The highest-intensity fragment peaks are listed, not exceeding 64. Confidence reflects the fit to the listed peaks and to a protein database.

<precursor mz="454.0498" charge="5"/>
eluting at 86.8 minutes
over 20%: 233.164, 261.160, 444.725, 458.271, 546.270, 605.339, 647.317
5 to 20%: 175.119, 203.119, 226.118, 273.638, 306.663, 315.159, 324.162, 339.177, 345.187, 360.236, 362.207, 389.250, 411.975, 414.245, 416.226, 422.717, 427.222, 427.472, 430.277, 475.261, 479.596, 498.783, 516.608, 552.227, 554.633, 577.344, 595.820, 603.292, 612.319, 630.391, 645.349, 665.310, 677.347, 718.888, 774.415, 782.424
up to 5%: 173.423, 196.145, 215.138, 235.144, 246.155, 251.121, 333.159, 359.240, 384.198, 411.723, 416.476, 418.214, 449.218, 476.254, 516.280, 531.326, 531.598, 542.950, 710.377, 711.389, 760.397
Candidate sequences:
  RSTIFPQFVGHTIAVHDGRK, probability 0.99
Modified residues: none | Chemical formula: C102H160N32O27 | Share of listed intensity explained: 32% | Bonds covered: 12 of 19 | Residues the ladder does not order: R1-T3, P6-Q7, G10-H11, T12-I13, G18-K20
Fragment ions:
mz,ion
306.663,y(5)^2+
345.187,b(3)
360.236,y(3)
362.207,internal TIF
430.277,a(4)
458.271,b(4)
475.261,y(4)
479.596,y(13)^3+
498.783,y(9)^2+
554.633,y(15)^3+
577.344,a(5)
595.820,y(11)^2+
605.339,b(5)
612.319,y(5)
645.349,y(12)^2+
677.347,b(12)-H2O^2+
710.377,y(13)-NH3^2+
711.389,y(6)
718.888,y(13)^2+
782.424,y(7)

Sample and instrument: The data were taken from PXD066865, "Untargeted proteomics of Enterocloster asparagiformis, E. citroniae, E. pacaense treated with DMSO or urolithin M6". Conditions of this sample: material: cell lysate; treatment: vehicle (DMSO); time: 4 h. The protease here was trypsin. These spectra were measured on Orbitrap Fusion.